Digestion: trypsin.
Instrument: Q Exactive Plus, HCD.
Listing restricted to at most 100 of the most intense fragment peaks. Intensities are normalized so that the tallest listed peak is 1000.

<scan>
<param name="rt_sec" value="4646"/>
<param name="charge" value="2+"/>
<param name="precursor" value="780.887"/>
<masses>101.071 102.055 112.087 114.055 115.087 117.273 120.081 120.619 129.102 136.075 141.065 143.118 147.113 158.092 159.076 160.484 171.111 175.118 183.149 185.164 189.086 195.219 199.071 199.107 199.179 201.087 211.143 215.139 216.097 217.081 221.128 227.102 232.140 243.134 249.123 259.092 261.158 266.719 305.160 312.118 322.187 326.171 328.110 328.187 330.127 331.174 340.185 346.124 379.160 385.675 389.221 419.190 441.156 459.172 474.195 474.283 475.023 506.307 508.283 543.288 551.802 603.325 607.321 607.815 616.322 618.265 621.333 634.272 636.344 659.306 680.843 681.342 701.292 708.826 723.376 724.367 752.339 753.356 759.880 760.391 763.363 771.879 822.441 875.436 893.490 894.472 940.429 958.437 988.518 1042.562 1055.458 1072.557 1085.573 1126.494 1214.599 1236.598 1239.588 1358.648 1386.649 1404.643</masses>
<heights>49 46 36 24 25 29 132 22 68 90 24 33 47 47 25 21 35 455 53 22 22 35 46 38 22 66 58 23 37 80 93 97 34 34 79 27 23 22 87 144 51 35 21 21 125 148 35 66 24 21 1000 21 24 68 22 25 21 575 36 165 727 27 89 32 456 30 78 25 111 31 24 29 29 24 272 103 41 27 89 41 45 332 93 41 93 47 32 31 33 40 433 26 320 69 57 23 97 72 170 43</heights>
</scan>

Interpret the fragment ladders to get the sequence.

Precursor record: m/z 780.887 | charge 2+ | neutral mass 1559.759 Da.

y ions, from the C-terminus, starting at water plus a proton (19.018):
y1 175.118: +156.100 = R
y2 322.187: +147.069 = F
y4 506.307: +184.120 = a gap (could be A + L/I, in either order)
y5 621.333: +115.026 = D
The gap from the last y ion to the whole peptide (MH+) is 939.43, which corresponds to a gap that this step does not resolve

b series, reading in from the N-terminus, initial value a proton (1.007):
b1 114.055: +113.048 = A with the terminal +42.01
b2 201.087: +87.032 = S
b3 330.127: +129.040 = E
b4 459.172: +129.045 = E
b? 940.429: +481.257 = a gap that this step does not resolve
b? 1055.458: +115.029 = D
b? 1126.494: +71.036 = A
b? 1239.588: +113.094 = L/I
b? 1386.649: +147.061 = F
Delta (MH+ - H2O - last b): 156.11 = R

Together the steps give [Acetyl]-ASEE(481.257 Da)DALFR, with each open stretch written as its mass. L is written for L/I.

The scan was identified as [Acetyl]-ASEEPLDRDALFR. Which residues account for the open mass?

481.257 = PLDR (calculated 481.265)
Peptide mass: 1559.758 Da (calculated).

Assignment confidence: very strong, 99%
What each peak is:
102.055	immonium E
112.087	immonium R-NH3
114.055	b1
120.081	immonium F
158.092	y1-NH3
175.118	y1
183.149	int PL-CO
189.086	int SE-CO
199.071	int SE-H2O
199.107	int EP-CO
201.087	b2
211.143	int PL
217.081	int SE
227.102	int EP
259.092	int EE
261.158	int LF
305.160	y2-NH3
312.118	b3-H2O
322.187	y2
326.171	int PLD
330.127	b3
340.185	int EPL
346.124	int SEE
389.221	y6++
441.156	b4-H2O
459.172	b4
506.307	y4
543.288	y9-NH3++
551.802	y9++
603.325	y5-H2O
607.321	y10-H2O++
607.815	y10-NH3++
616.322	y10++
621.333	y5
680.843	y11++
681.342	y11++ M+1
724.367	y12++
771.879	precursor-H2O++
875.436	y7-NH3
940.429	b8
988.518	y8-NH3
1055.458	b9
1085.573	y9-NH3
1126.494	b10
1214.599	y10-NH3
1239.588	b11
1358.648	a12
1386.649	b12